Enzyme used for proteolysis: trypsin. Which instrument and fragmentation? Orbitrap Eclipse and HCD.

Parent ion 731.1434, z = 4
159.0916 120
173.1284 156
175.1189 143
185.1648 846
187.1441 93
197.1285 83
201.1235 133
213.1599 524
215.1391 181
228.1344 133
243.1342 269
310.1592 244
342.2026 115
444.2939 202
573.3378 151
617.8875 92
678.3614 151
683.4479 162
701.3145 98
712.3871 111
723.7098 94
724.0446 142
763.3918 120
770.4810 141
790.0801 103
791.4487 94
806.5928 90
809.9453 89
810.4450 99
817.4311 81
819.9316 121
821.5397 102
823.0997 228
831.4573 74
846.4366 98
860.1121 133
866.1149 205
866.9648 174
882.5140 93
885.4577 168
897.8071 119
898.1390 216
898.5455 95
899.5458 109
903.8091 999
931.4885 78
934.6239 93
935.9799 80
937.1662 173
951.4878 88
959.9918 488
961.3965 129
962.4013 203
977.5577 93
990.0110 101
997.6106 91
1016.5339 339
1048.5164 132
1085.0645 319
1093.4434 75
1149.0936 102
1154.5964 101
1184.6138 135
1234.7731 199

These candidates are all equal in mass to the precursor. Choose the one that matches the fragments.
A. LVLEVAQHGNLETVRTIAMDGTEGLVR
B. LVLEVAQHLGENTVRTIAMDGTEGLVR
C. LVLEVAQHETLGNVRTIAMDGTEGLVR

B, which is LVLEVAQHLGENTVRTIAMDGTEGLVR. b and y ions with a match: 16 for A, 19 for B and 15 for C.

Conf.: 0.99
Annotation:
- 173.13: int(TV-CO)
- 175.12: y1+
- 185.16: a2+
- 187.14: int(TI-CO)
- 197.13: int(TI-H2O)
- 201.12: int(TV)
- 213.16: b2+
- 215.14: int(TI)
- 243.13: int(LE)
- 342.20: int(VLE)
- 444.29: y4+
- 573.34: y5+
- 723.71: y20+++
- 724.04: y20+++ isotope
- 790.08: y22+++
- 809.95: y15++
- 810.45: y15++ isotope
- 823.10: y23+++
- 846.44: y8+
- 866.11: y24+++
- 866.96: y16++
- 903.81: y25+++
- 931.49: y17++
- 959.99: y18++
- 1016.53: y19++
- 1048.52: y10+
- 1085.06: y20++
- 1149.09: y21++
- 1184.61: y22++